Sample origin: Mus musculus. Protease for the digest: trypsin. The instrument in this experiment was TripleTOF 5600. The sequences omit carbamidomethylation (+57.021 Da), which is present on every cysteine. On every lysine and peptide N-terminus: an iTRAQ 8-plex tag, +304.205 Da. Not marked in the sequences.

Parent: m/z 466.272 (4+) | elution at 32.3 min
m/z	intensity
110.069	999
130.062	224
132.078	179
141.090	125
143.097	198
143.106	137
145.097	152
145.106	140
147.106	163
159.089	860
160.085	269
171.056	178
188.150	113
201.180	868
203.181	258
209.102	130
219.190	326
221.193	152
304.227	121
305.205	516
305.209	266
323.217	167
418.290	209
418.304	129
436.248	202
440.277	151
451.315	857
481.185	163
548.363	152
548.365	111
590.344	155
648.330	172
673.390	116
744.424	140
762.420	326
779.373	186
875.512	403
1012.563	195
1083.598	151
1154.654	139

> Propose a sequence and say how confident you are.
* LGDTALHAAAWK (secure)

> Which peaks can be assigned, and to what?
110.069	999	immonium H
130.062	224	?
132.078	179	?
141.090	125	?
143.097	198	?
143.106	137	?
145.097	152	?
145.106	140	?
147.106	163	?
159.089	860	immonium W
160.085	269	?
171.056	178	?
188.150	113	?
201.180	868	?
203.181	258	?
209.102	130	internal HA
219.190	326	?
221.193	152	?
304.227	121	?
305.205	516	?
305.209	266	cleaved tag
323.217	167	?
418.290	209	b1
418.304	129	?
436.248	202	?
440.277	151	?
451.315	857	y1
481.185	163	?
548.363	152	?
548.365	111	?
590.344	155	b3
648.330	172	?
673.390	116	b4-H2O
744.424	140	b5-H2O
762.420	326	b5
779.373	186	?
875.512	403	b6
1012.563	195	b7
1083.598	151	b8
1154.654	139	b9

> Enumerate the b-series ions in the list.
b1, b3, b5, b6, b7, b8 and b9.

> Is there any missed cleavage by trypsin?
Missed sites: 0.

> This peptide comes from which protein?
Osteoclast-stimulating factor 1 (Ostf1, Q62422), residues 139 to 150.

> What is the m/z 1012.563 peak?
m/z 1012.563 represents b7, namely the first 7 residues (LGDTALH), charge 1+.